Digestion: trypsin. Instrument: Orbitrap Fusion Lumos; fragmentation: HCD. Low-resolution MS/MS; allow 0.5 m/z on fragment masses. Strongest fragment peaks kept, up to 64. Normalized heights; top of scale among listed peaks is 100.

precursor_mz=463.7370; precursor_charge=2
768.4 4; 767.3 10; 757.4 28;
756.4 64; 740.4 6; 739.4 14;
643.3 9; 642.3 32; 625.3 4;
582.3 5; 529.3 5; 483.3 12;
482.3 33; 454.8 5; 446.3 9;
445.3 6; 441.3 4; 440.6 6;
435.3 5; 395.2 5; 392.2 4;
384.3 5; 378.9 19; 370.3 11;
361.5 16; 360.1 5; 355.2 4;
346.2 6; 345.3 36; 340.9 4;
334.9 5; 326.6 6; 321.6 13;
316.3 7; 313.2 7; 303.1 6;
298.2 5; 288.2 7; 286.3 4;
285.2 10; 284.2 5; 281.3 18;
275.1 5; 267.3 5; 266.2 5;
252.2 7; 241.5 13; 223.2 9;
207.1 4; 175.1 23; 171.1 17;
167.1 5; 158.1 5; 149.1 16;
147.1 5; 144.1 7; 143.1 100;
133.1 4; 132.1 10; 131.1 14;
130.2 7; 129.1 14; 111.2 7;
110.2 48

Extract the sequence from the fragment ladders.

Neutral mass 925.459 Da (precursor m/z 463.7370, 2+).

Beginning at water plus a proton (19.018), read the y ions from the C-terminus:
y1 175.1: +156.1 = R
y2 288.2: +113.1 = L/I
y3 345.3: +57.1 = G
y4 482.3: +137.0 = H
y5 642.3: +160.0 = C(+57.02)
y6 756.4: +114.1 = N
MH+ exceeds the last y ion by 170.1, corresponding to a mass that would fit A + V, or G + L/I

For the b series, read from the N-terminus and start from a proton (1.007):
b2 171.1: +170.1 = a mass that would fit A + V, or G + L/I
b3 285.2: +114.1 = N
b4 445.3: +160.1 = C(+57.02)
b5 582.3: +137.0 = H
Going from the last b ion to the whole peptide (MH+ minus water): 326.2 = maybe Y + Y

These steps get as far as (170.1 Da)NC[Carbamidomethyl]HGLR, leaving the gaps open. Read L as L or I.

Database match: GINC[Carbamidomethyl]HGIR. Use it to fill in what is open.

The gap of 170.1 is GI, calculated 170.106.
Whole peptide: calculated 925.455 Da, measured 925.459.

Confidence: confident, 99%
Labelled peaks: immonium H = 110.2, a2+ = 143.1, y1-NH3+ = 158.1, b2+ = 171.1, y1+ = 175.1, b3+ = 285.2, y2+ = 288.2, y3+ = 345.3, y6++ = 378.9, b4+ = 445.3, y4+ = 482.3, y4+ isotope = 483.3, b5+ = 582.3, y5-NH3+ = 625.3, y5+ = 642.3, y5+ isotope = 643.3, y6-NH3+ = 739.4, y6-NH3+ isotope = 740.4, y6+ = 756.4, y6+ isotope = 757.4